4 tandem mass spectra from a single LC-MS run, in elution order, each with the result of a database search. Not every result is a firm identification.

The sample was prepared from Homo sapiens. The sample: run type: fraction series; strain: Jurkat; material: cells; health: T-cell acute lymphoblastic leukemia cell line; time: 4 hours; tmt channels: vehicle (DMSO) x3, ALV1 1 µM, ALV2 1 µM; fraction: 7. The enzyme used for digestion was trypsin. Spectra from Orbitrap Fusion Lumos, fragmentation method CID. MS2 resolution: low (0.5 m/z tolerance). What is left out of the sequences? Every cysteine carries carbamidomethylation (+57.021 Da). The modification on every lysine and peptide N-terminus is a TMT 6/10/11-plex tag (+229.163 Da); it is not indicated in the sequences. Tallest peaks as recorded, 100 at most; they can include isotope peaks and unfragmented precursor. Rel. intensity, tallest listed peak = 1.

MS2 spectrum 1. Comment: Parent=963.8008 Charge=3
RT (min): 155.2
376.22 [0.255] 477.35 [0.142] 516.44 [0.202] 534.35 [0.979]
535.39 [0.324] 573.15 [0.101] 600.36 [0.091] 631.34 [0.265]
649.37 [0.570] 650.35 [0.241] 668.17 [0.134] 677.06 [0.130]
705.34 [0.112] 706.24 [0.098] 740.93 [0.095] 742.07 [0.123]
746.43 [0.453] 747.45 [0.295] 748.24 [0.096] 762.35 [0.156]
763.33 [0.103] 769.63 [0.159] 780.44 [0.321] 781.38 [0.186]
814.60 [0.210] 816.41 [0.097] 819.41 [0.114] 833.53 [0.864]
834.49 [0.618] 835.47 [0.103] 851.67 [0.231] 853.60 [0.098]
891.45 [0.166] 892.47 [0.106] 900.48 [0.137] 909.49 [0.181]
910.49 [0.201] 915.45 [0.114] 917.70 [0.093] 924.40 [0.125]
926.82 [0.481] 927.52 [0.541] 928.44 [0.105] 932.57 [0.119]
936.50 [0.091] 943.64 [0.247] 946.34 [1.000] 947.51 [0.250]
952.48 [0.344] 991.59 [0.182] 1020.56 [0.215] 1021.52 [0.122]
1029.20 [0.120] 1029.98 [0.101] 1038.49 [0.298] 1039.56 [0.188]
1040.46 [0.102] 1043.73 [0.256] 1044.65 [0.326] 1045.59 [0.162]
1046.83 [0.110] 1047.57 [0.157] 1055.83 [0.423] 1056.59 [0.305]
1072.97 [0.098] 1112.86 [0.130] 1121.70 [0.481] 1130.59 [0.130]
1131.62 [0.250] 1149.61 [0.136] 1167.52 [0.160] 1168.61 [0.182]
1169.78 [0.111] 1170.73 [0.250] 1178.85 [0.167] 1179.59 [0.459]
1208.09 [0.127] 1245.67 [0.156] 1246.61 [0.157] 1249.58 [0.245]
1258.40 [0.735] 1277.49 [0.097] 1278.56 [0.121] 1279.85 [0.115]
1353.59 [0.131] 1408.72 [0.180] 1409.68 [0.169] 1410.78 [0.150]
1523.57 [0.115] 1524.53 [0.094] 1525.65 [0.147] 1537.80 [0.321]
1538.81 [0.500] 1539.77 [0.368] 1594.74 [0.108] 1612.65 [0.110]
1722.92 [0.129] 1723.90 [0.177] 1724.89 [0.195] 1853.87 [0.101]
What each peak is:
| m/z | ion |
|---|---|
| 376.22 | y1 |
| 477.35 | y2 |
| 534.35 | y3 |
| 535.39 | y3 isotope |
| 631.34 | y4-H2O |
| 649.37 | y4 |
| 650.35 | y4 isotope |
| 677.06 | y10++ |
| 705.34 | b10++ |
| 746.43 | b4 |
| 769.63 | b11++ |
| 780.44 | y5 |
| 781.38 | y5 isotope |
| 816.41 | b5-NH3 |
| 833.53 | b5 |
| 891.45 | y6-H2O |
| 909.49 | y6 |
| 926.82 | b14++ |
| 1029.20 | y16++ |
| 1038.49 | y7 |
| 1039.56 | y7 isotope |
| 1043.73 | b7 |
| 1055.83 | b16++ |
| 1072.97 | y17++ |
| 1130.59 | b8 |
| 1167.52 | y8 |
| 1178.85 | b18++ |
| 1245.67 | b9 |
| 1278.56 | y9-NH3 |
| 1408.72 | b10 |
| 1409.68 | b10 isotope |
| 1537.80 | b11 |
| 1594.74 | b12 |
| 1722.92 | b13 |
Best match: LQQFSPLSDYEGQEEEMN[+0.9840]GTK 98%
Theoretical neutral mass: 2888.3792 Da; Taxon: Homo sapiens; Observed mass: 2888.381 Da

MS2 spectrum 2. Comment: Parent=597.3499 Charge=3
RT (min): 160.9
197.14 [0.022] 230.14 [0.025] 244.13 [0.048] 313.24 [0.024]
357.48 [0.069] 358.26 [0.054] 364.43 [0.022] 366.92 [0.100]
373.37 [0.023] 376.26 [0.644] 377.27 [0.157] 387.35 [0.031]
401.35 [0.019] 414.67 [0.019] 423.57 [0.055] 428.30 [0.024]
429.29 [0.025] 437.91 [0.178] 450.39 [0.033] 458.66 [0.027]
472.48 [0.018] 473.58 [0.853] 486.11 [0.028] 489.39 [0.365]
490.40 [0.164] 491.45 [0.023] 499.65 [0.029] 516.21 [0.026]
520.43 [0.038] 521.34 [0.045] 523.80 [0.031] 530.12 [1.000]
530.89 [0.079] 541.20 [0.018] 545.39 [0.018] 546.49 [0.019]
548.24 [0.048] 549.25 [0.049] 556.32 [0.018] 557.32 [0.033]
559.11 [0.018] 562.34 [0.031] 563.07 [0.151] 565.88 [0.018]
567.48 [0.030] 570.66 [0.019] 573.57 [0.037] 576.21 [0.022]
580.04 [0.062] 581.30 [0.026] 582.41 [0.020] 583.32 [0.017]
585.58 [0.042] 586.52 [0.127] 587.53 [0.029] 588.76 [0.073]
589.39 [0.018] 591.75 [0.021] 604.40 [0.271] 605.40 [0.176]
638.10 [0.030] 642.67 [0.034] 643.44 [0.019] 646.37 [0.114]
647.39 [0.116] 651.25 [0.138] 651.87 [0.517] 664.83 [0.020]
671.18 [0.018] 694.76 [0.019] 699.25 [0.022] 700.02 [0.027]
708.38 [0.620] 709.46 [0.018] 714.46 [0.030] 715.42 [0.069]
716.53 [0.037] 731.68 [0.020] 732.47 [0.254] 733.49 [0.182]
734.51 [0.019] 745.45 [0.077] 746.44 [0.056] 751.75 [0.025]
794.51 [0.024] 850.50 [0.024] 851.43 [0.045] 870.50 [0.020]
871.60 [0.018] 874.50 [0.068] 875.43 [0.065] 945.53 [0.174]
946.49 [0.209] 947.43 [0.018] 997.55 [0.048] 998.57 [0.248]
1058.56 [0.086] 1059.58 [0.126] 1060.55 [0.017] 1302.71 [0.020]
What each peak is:
| m/z | ion |
|---|---|
| 366.92 | y4++ |
| 376.26 | y1 |
| 377.27 | y1 isotope |
| 437.91 | b6++ |
| 473.58 | b7++ |
| 489.39 | y2 |
| 490.40 | y2 isotope |
| 530.12 | b8++ |
| 604.40 | y3 |
| 646.37 | b4 |
| 651.25 | b10++ |
| 708.38 | b11++ |
| 732.47 | y4 |
| 745.45 | b5 |
| 874.50 | b6 |
| 945.53 | b7 |
| 1058.56 | b8 |
Best match: DLSTVEALQN[+0.9840]LK 98%
Theoretical neutral mass: 1789.0239 Da; Taxon: Homo sapiens; Observed mass: 1789.028 Da

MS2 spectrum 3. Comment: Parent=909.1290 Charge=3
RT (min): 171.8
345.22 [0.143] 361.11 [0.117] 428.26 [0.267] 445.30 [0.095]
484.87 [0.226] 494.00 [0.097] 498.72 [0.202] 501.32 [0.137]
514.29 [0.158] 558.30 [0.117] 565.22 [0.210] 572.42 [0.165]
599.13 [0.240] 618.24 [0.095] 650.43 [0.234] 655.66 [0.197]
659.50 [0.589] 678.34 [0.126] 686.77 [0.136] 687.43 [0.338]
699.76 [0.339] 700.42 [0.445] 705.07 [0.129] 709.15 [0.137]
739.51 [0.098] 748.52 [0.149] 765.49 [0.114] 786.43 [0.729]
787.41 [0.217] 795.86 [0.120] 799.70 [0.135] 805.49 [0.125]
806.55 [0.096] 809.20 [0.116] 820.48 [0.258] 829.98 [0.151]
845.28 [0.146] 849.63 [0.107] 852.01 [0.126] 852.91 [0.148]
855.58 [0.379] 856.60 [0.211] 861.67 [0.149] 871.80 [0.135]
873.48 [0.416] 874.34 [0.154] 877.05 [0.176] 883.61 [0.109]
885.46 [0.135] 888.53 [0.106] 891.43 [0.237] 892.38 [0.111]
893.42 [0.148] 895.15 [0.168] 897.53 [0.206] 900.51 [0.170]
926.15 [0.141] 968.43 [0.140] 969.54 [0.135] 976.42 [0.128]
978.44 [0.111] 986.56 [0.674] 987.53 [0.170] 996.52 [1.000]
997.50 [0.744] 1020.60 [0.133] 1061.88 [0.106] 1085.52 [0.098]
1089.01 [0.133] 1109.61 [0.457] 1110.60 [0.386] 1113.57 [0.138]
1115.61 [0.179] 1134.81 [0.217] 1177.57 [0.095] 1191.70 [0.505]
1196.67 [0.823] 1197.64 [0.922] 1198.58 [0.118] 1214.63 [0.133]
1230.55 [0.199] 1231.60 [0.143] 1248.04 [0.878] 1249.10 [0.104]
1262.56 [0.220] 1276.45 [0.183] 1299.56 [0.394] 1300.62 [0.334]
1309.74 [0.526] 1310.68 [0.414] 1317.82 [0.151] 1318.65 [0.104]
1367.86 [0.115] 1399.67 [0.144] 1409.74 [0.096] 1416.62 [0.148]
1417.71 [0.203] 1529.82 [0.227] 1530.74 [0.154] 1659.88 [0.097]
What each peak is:
| m/z | ion |
|---|---|
| 345.22 | y3 or b1 |
| 501.32 | b3 |
| 572.42 | b4 |
| 655.66 | y12++ |
| 659.50 | b11++ or a5 |
| 687.43 | b5 |
| 705.07 | y13++ |
| 709.15 | b12++ |
| 748.52 | y14++ |
| 765.49 | b13++ |
| 786.43 | b6 |
| 787.41 | b6 isotope |
| 809.20 | b14++ |
| 855.58 | b7-H2O |
| 856.60 | b7-H2O isotope |
| 873.48 | b7 |
| 874.34 | b7 isotope |
| 891.43 | y8-H2O |
| 892.38 | y8-H2O isotope |
| 986.56 | b8 |
| 987.53 | b8 isotope |
| 996.52 | y9 |
| 997.50 | y9 isotope |
| 1109.61 | y10 |
| 1110.60 | y10 isotope |
| 1115.61 | b9 |
| 1134.81 | b20++ |
| 1196.67 | y11 |
| 1230.55 | b10 |
| 1231.60 | b10 isotope |
| 1248.04 | b22++ |
| 1276.45 | b23++ |
| 1309.74 | y12 |
| 1310.68 | y12 isotope |
| 1317.82 | b11 |
| 1318.65 | b11 isotope |
| 1529.82 | b13 |
| 1530.74 | b13 isotope |
Best match: DGVADVSIEDSVISLSGD[-18.0106]HCIIGR 80%; or DGVADVSIEDSVISLS[-18.0106]GDHCIIGR 5%
Localization is not certain.
Taxon: Homo sapiens; Observed mass: 2724.365 Da

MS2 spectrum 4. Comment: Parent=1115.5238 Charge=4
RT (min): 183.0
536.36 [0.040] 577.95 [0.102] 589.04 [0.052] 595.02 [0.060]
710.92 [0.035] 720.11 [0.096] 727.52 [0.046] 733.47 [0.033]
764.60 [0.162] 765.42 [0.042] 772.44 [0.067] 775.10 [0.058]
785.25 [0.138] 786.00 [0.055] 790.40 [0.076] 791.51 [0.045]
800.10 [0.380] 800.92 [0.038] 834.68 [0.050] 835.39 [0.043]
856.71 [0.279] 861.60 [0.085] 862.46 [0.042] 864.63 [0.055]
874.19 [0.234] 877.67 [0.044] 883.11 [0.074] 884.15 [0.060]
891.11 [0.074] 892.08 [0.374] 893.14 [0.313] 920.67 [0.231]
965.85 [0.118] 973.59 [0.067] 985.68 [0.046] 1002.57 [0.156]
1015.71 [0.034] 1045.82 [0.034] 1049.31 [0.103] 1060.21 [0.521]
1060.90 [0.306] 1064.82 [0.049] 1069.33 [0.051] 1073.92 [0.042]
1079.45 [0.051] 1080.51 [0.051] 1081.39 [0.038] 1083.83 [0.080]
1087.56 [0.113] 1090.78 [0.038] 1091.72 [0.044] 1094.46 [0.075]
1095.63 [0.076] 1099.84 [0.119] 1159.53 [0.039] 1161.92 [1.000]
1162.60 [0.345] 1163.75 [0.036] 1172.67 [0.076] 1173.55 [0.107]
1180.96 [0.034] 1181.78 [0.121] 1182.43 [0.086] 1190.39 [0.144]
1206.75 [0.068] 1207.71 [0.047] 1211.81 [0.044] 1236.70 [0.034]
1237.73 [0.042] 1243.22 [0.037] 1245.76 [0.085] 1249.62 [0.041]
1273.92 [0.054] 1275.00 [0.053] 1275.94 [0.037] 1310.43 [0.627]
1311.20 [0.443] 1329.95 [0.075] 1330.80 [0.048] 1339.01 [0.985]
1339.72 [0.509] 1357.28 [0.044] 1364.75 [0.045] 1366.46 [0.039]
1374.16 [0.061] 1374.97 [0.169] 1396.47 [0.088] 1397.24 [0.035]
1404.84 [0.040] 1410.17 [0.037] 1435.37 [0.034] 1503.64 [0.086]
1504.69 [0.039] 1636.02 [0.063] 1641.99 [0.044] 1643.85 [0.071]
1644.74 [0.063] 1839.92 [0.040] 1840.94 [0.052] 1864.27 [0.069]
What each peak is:
| m/z | ion |
|---|---|
| 536.36 | y2 |
| 577.95 | b8-H2O++ |
| 772.44 | y4 |
| 785.25 | b12++ |
| 877.67 | b5 |
| 892.08 | b14++ |
| 1002.57 | y23+++ |
| 1049.31 | b16++ |
| 1159.53 | y7-NH3 |
| 1172.67 | b8 |
| 1206.75 | b19++ |
Best match: QQFPFHSAPALDVDWQSNNTFASCSTDMCIHVCK selected as M+2 90%
Theoretical neutral mass: 4456.0539 Da; Taxon: Homo sapiens; Observed mass: 4458.066 Da (M+2 peak)